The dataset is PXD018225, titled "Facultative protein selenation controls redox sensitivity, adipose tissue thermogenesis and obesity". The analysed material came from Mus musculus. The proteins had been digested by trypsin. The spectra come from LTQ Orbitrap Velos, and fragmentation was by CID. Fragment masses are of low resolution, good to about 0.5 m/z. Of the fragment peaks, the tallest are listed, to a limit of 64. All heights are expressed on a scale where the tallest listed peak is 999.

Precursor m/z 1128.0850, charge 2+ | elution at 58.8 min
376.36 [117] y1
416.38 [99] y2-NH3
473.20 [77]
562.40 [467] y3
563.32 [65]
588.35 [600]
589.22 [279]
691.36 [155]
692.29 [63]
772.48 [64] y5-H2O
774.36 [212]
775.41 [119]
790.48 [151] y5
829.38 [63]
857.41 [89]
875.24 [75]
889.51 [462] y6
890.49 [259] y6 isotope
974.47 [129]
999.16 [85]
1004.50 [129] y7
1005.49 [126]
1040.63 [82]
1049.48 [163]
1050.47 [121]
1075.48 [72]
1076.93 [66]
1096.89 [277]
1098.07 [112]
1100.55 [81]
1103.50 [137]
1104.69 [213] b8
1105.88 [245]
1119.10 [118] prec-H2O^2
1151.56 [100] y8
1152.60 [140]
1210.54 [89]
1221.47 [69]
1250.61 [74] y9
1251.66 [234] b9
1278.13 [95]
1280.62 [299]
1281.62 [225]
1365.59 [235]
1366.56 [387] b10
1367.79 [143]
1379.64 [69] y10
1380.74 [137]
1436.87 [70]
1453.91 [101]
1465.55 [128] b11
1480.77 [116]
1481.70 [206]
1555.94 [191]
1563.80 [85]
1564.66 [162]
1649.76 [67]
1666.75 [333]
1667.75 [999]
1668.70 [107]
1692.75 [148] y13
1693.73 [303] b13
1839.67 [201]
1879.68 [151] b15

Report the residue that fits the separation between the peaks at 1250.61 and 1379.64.
Measured gap 129.03 versus residue mass 129.04: a match to glutamate (E).

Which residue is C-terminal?
Lysine, K.

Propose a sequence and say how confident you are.
(tmt)-FVSSPEEVM(ox)DVIDEGK(tmt) (prob. 0.99)